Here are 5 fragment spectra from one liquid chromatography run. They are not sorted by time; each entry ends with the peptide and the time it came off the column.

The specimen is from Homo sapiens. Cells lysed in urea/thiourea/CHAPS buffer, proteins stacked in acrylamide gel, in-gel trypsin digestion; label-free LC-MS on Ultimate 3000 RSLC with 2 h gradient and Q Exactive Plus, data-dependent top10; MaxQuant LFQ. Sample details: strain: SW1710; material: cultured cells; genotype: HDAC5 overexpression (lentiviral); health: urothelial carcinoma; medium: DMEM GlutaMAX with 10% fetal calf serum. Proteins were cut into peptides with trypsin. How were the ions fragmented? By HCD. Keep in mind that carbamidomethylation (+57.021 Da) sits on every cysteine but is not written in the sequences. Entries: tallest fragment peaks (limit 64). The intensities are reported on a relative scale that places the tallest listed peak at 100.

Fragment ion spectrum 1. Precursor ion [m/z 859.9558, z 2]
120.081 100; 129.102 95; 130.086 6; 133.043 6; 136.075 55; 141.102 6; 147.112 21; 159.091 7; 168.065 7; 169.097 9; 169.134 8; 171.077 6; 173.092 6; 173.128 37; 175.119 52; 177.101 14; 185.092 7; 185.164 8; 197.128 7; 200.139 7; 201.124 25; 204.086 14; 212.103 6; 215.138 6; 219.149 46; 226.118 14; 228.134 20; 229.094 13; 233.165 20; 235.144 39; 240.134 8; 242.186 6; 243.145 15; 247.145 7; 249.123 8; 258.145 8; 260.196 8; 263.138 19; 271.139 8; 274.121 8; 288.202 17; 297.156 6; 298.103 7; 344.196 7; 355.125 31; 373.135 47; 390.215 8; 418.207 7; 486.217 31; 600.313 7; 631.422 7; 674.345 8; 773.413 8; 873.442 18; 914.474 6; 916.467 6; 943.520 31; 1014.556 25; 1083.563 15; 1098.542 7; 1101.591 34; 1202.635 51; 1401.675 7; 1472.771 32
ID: FVGGGVTSAGLVQEEIR - very strong, 99%
Matched peaks:
imm F: 120.081
y1: 175.119
a2: 219.149
GVT-H2O internal: 240.134
b2: 247.145
GVT internal: 258.145
VGGG internal: 271.139
y2: 288.202
a5: 390.215
b5: 418.207
VQEE internal: 486.217
b7-H2O: 600.313
y5: 674.345
y6: 773.413
y8: 943.520
y9: 1014.556
y10: 1101.591
y11: 1202.635
y15: 1472.771
Eluted at 62.7 min

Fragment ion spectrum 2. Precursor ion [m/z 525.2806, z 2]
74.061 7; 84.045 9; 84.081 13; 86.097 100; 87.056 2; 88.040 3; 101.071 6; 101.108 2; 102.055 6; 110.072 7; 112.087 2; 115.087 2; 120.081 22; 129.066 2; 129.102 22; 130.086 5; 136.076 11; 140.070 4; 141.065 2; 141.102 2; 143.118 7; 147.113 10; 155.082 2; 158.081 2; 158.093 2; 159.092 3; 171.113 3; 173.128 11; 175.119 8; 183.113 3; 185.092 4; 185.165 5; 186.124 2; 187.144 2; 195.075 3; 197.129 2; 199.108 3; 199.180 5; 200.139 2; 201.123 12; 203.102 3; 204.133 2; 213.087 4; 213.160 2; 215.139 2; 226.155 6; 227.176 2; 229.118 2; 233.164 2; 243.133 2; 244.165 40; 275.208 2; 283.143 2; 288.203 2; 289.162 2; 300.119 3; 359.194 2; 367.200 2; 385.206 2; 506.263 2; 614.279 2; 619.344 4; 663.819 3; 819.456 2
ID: ETSLLFDPK - very strong, 99%
Matched peaks:
imm T: 74.061
imm E-H2O: 84.045
imm K-NH3: 84.081
imm L/I: 86.097
imm D: 88.040
imm K: 101.108
a1: 102.055
imm F: 120.081
y1-H2O: 129.102
y1-NH3: 130.086
y1: 147.113
SL-CO internal: 173.128
SL-H2O internal: 183.113
LL-CO internal: 199.180
SL internal: 201.123
a2: 203.102
b2-H2O: 213.087
y2-H2O: 226.155
LL internal: 227.176
y2: 244.165
b3-H2O: 300.119
y3: 359.194
y4: 506.263
y5: 619.344
y7: 819.456
Eluted at 45.2 min

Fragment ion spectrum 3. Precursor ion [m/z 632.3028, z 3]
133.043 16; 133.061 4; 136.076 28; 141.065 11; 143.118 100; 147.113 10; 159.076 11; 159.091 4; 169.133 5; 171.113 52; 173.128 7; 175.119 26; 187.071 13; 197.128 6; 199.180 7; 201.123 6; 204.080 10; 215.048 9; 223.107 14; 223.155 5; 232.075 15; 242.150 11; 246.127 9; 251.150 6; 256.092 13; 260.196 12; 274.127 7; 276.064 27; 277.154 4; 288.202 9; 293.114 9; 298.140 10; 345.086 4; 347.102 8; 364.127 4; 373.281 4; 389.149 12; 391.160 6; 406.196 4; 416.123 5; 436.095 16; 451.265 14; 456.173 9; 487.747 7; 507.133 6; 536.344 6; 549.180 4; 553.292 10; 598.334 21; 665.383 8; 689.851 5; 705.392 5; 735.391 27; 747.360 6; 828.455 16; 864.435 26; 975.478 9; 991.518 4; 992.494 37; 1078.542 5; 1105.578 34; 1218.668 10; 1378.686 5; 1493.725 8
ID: AVACDCLLQEHFYLR - very strong, 99%
Matched peaks:
imm C(cam): 133.043
imm Y: 136.076
a2: 143.118
b2: 171.113
y1: 175.119
AC-CO internal: 204.080
AC internal: 232.075
b3: 242.150
CD internal: 276.064
YL internal: 277.154
y2: 288.202
ACD internal: 347.102
DCL internal: 389.149
CDC internal: 436.095
y3: 451.265
y7-H2O++: 487.747
ACDC internal: 507.133
CDCL internal: 549.180
y8++: 553.292
y4: 598.334
y10++: 689.851
y5: 735.391
y11++: 747.360
y6: 864.435
y7: 992.494
y8: 1105.578
y9: 1218.668
y10: 1378.686
y11: 1493.725
Likely interfering peptide: ADSYYEYLLK/2 at m/z 632.81, with y1 147.113, b2 187.071, y2 260.196, y3 373.281, y4 536.344, y5 665.383, y7 991.518, y8 1078.542
Eluted at 64.0 min

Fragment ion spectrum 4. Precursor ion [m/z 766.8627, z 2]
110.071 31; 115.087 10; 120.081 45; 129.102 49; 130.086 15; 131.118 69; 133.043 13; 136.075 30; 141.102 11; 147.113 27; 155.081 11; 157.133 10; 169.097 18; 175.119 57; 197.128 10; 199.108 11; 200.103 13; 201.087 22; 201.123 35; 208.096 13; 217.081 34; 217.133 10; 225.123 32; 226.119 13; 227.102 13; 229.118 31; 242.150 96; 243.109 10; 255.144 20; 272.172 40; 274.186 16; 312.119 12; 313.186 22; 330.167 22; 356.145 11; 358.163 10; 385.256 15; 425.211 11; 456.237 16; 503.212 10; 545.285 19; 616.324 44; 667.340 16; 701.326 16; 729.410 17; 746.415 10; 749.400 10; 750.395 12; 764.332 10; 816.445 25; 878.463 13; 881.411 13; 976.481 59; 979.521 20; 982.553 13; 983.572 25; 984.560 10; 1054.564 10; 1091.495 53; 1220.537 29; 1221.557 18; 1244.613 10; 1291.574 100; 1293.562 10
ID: LQAEDCSIACLPR - very strong, 99%
Matched peaks:
imm C(cam): 133.043
y1: 175.119
QA internal: 200.103
AE internal: 201.087
SI internal: 201.123
b2-NH3: 225.123
b2: 242.150
y2-NH3: 255.144
y2: 272.172
b3: 313.186
y3: 385.256
y4: 545.285
y5: 616.324
y6: 729.410
y7: 816.445
y9: 1091.495
y10: 1220.537
y11: 1291.574
Eluted at 41.2 min

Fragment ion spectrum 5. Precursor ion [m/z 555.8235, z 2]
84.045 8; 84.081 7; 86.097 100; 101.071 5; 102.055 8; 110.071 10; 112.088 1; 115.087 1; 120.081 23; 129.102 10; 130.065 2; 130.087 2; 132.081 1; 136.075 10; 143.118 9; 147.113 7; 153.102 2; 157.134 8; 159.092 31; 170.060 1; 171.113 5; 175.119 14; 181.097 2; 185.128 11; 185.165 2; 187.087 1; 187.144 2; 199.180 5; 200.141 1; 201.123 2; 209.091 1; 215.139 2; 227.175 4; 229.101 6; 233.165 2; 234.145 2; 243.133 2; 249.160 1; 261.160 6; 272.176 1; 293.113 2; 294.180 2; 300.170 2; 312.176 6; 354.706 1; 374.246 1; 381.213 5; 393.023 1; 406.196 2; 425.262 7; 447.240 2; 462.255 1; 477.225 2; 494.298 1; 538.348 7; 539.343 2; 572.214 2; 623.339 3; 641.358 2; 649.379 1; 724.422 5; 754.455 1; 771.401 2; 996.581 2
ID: VAWLFLFSK - very strong, 99%
Matched peaks:
imm K-NH3: 84.081
imm L/I: 86.097
imm F: 120.081
y1-H2O: 129.102
y1-NH3: 130.087
a2: 143.118
y1: 147.113
b2-H2O: 153.102
imm W: 159.092
b2: 171.113
LF-CO internal: 233.165
y2: 234.145
LF internal: 261.160
WL-CO internal: 272.176
WL internal: 300.170
LFL internal: 374.246
y3: 381.213
WLF internal: 447.240
y7-NH3++: 462.255
y4: 494.298
y6: 754.455
Eluted at 107.9 min